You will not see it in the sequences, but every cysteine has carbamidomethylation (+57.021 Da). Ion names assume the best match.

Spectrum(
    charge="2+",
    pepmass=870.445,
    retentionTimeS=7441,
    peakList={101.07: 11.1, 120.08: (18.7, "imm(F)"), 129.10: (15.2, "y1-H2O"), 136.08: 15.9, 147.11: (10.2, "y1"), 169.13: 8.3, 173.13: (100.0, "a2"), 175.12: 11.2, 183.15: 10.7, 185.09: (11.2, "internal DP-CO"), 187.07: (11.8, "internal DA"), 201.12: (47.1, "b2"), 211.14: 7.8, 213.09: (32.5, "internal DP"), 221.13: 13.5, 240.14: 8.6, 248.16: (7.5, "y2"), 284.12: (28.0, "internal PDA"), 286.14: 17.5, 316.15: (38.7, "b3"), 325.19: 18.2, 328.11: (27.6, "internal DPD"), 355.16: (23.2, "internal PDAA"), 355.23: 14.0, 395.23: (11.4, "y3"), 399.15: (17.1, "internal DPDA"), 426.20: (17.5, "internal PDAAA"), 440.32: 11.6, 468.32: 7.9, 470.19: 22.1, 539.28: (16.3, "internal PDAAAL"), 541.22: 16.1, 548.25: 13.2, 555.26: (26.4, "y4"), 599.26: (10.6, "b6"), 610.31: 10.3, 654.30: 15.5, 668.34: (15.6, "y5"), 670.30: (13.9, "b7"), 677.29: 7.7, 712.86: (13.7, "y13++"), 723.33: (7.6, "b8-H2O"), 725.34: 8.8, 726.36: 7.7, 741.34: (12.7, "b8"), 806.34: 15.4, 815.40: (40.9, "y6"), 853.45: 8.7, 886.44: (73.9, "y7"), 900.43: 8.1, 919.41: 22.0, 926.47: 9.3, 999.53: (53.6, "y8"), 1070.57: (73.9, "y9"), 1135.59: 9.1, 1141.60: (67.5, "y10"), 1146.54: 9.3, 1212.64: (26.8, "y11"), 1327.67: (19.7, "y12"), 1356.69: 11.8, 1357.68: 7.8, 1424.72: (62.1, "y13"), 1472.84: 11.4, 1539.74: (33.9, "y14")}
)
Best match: TVDPDAAALAFLCFTK [probable, 90%]
Chemical formula: C79H122N18O24S | Calculated monoisotopic mass: 1738.8600 Da | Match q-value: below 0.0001 | Order not shown by the fragments: T1-V2

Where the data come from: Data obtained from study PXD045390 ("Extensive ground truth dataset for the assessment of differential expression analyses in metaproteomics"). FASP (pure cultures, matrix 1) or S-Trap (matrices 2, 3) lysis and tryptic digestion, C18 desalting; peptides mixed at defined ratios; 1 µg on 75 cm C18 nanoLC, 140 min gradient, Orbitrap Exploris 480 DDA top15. Enzyme: trypsin. Precursors were fragmented using HCD; instrument: Orbitrap Exploris 480.